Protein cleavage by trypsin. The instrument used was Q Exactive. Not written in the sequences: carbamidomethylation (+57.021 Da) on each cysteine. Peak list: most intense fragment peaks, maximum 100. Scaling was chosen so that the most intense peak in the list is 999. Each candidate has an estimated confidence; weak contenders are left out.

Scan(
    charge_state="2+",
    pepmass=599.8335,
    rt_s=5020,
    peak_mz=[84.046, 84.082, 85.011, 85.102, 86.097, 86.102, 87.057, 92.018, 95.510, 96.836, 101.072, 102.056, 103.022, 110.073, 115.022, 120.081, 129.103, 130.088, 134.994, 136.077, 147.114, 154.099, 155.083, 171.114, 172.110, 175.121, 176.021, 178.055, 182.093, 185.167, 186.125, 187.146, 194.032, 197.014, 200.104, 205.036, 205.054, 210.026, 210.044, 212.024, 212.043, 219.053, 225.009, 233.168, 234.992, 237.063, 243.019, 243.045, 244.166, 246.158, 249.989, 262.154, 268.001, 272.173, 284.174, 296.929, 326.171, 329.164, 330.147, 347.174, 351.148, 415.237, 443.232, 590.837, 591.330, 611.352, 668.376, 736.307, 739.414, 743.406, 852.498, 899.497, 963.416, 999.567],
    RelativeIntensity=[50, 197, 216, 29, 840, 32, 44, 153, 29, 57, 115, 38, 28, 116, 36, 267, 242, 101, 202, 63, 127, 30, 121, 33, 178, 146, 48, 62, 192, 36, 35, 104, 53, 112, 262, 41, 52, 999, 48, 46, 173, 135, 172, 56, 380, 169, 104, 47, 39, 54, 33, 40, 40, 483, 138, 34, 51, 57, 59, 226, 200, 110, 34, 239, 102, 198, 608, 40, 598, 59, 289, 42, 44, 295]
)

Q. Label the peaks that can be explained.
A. 84.046 = imm(E-H2O); 86.097 = imm(L/I); 101.072 = a1+; 102.056 = imm(E); 120.081 = imm(F); 155.083 = internal-GP; 172.110 = a2+; 175.121 = y1+; 182.093 = b2-H2O+; 200.104 = b2+; 272.173 = y2+; 329.164 = b3-H2O+; 330.147 = b3-NH3+; 347.174 = b3+; 443.232 = b4-NH3+; 611.352 = y5+; 668.376 = y6+; 739.414 = y7+; 852.498 = y8+; 999.567 = y9+

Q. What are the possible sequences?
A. QAFLAGPLEPR
Est. probability: 99%

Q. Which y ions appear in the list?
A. y1, y2, y5, y6, y7, y8 and y9.

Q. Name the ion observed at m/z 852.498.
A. m/z 852.498: y8+, the last 8 residues (LAGPLEPR), charge 1+.